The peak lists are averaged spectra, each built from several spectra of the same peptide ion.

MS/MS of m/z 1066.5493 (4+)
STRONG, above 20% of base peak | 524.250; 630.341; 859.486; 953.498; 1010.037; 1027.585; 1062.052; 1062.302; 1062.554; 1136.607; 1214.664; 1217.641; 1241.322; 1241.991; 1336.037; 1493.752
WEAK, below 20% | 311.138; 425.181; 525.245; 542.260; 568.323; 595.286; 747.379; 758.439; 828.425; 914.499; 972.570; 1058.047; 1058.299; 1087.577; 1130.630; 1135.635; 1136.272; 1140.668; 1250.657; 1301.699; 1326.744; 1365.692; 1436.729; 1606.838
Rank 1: EQANVALMFLTGRDNEVDKILGLEIGADDYITKPFNPR
Confidence in the match: 0.90
Competing matches: -
Calculated monoisotopic mass: 4262.1682 Da
Matched intensity: 75%
Backbone bonds with an ion: 17 of 37
Protein: Aerobic respiration control protein ArcA (arcA, P0A9Q1)
Position in protein: 71-108
Organism: Escherichia coli
Identified fragments:
311.138 → b3-18
425.181 → b4-18
524.250 → b5-18
525.245 → b5-18 iso1
542.260 → b5
568.323 → y9^2+
595.286 → b6-18
630.341 → y5
747.379 → y13^2+
758.439 → y6
859.486 → y7
953.498 → y17^2+
972.570 → y8
1010.037 → y18^2+
1062.052 → precursor-18^4+
1062.302 → precursor-17^4+
1062.554 → precursor-17^4+ iso1
1130.630 → y20^2+
1135.635 → y9
1136.272 → y30^3+
1136.607 → y30^3+ iso1
1217.641 → y32^3+
1241.322 → y33^3+
1250.657 → y10
1336.037 → y36^3+
1365.692 → y11
1436.729 → y12
1493.752 → y13
1606.838 → y14

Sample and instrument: The sample material stems from Escherichia coli. Ion dissociation was performed by HCD.